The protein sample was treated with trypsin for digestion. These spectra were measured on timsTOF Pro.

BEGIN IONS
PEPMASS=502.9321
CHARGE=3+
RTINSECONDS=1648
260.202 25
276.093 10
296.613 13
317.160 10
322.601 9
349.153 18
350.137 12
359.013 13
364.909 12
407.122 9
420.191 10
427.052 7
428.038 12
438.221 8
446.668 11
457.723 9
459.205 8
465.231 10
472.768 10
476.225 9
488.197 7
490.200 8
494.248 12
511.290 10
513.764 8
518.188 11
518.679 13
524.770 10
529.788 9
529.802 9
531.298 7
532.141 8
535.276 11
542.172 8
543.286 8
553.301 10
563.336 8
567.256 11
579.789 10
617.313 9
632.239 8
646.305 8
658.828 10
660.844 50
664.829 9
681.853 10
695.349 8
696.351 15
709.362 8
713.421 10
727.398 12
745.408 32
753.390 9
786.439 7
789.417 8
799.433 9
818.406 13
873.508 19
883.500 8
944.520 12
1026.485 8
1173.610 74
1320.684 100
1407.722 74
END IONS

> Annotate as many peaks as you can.
260.20 (y2); 350.14 (SFD internal); 472.77 (y8²⁺); 494.25 (b9-NH3²⁺); 529.80 (y9²⁺); 660.84 (y11²⁺); 695.35 (y12-H2O²⁺); 727.40 (y6-H2O); 745.41 (y6); 873.51 (y7); 1173.61 (y10); 1320.68 (y11); 1407.72 (y12)

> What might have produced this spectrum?
1. VSFDNAKLEENIK | near certain, 99%